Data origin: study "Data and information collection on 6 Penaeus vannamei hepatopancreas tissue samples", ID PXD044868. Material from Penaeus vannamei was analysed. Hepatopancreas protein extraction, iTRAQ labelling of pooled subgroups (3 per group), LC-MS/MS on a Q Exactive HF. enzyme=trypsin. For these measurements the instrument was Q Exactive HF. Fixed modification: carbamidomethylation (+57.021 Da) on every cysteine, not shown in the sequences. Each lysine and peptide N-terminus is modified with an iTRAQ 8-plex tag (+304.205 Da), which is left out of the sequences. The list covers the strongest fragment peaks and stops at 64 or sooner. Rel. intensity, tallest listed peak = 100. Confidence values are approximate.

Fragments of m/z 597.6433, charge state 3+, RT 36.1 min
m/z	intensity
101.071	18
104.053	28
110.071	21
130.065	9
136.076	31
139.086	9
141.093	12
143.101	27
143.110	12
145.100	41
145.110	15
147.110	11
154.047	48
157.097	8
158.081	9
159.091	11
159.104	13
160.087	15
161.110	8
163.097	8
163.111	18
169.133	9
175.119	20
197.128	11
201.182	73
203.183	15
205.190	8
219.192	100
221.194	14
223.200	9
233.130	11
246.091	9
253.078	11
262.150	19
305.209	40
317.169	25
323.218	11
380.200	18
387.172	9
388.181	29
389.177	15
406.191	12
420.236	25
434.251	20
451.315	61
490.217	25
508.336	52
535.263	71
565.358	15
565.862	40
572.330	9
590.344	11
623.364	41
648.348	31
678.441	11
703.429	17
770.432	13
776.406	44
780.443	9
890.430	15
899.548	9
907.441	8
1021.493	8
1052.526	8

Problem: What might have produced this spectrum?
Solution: N(+0.98)DIQMNFN(+0.98)GK
Probability: 0.99
Alternatives: nothing close

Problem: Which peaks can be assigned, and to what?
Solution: imm. Q (101.07); imm. M (104.05); tag ion (305.21); b1 (420.24); y1 (451.32); y2 (508.34); b2 (535.26); y3 (623.36); b3 (648.35); y4 (770.43); b4 (776.41); b5 (907.44); b6 (1021.49)

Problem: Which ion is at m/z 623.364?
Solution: The identity of the m/z 623.364 peak is y3: the last 3 residues (NGK), charge 1+.

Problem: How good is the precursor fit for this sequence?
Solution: That is an error of -2.8 ppm, since the calculated m/z is 597.6449.

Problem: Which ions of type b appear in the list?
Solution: b1, b2, b3, b4, b5 and b6.